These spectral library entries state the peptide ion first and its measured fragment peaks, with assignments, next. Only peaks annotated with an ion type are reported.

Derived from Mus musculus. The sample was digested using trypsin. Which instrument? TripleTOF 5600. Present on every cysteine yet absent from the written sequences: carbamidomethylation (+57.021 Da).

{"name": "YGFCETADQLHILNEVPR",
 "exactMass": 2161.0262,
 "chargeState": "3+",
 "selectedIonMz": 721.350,
 "mz": [120.08, 255.15, 272.17, 368.16, 371.25, 614.34, 702.87, 727.41, 753.42, 817.94, 840.49, 889.44, 897.95, 977.56, 1000.00, 1090.63, 1218.70, 1505.79, 1616.84, 1941.94],
 "abundance": [59, 29, 34, 32, 23, 21, 21, 100, 38, 44, 23, 19, 74, 25, 38, 36, 32, 53, 29, 42],
 "ann": ["imm. F", "y2-NH3", "y2", "b3", "y3", "y5", "y12++", "y6", "y13++", "y14++", "y7", "y15-NH3++", "y15++", "y8", "y17++", "y9", "y10", "y13", "y14-H2O", "y16"]}
Match confidence: 99%

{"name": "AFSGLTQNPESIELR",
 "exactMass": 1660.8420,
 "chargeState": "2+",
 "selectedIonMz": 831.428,
 "mz": [288.21, 417.24, 448.26, 476.25, 530.33, 559.29, 577.30, 617.36, 687.35, 705.35, 802.38, 819.39, 822.93, 843.46, 957.51, 1068.52, 1085.56, 1186.61, 1245.62, 1356.70, 1443.74, 1661.85],
 "abundance": [3, 4, 2, 4, 3, 3, 3, 3, 2, 3, 2, 5, 3, 18, 6, 2, 8, 3, 2, 2, 6, 100],
 "ann": ["y2", "y3", "a5", "b5", "y4", "b6-H2O", "b6", "y5", "b7-H2O", "b7", "b8-NH3", "b8", "precursor-NH3++", "y7", "y8", "y9-NH3", "y9", "y10", "b12", "y12", "y13", "precursor"]}
Match confidence: 99%